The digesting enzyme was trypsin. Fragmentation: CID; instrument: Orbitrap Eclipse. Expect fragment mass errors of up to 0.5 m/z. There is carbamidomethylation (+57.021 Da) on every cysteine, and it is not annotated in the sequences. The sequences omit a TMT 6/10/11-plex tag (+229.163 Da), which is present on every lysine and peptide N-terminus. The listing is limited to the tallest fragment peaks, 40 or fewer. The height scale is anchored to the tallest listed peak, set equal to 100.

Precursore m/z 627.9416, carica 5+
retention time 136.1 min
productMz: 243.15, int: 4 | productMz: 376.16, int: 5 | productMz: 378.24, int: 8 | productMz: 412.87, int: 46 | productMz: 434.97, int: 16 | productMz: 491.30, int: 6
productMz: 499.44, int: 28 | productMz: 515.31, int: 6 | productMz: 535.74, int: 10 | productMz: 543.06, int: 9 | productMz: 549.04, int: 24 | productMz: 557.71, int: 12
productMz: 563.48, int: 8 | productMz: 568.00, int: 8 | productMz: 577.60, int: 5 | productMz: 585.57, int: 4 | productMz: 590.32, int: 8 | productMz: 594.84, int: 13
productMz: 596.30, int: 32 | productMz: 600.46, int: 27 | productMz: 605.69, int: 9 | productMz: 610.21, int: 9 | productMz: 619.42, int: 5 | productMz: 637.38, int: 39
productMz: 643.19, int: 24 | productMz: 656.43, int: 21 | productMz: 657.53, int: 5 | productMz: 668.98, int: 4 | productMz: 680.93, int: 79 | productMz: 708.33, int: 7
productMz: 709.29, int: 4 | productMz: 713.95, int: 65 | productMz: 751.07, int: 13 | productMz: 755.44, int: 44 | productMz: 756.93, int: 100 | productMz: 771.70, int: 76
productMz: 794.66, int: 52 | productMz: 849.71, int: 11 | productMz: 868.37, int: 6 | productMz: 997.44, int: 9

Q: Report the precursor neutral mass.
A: 3134.672 Da, found by subtracting 1.00728 from the m/z and multiplying the difference by 5.

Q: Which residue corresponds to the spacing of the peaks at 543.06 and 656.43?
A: The residue matching the gap of 113.37 is leucine or isoleucine (L/I), residue mass 113.08.

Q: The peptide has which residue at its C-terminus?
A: Lysine, symbol K.

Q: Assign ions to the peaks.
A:
m/z 376.16: y(1) +K
m/z 491.30: y(2) +D
m/z 590.32: y(3) +V
m/z 412.87: y(5)++ +PH
m/z 557.71: y(12)+++
m/z 600.46: y(13)+++ +Q
m/z 643.19: y(14)+++ +Q
m/z 680.93: y(15)+++ +L
m/z 713.95: y(16)+++ +V
m/z 756.93: y(17)+++ +E
m/z 794.66: y(18)+++ +I
m/z 543.06: b(3) +LAE
m/z 656.43: b(4) +L
m/z 755.44: b(5) +V
m/z 378.24: b(5)++
m/z 868.37: b(6) +I
m/z 434.97: b(6)++
m/z 997.44: b(7) +E
m/z 499.44: b(7)++
m/z 549.04: b(8)++ +V
m/z 771.70: b(18)+++
m/z 849.71: b(20)+++ +PH
m/z 515.31: a(3)
m/z 657.53: b(4) isotope

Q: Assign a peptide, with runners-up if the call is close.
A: LAELVIEVLQQNEEHHAEPHVDK
Posterior probability: 99%

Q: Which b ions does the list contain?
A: b3, b4, b5, b6, b7, b8, b18 and b20.

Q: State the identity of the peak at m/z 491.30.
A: The signal at m/z 491.30 corresponds to y(2), namely the last 2 residues (DK), charge 1+.

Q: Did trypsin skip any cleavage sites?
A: It has none.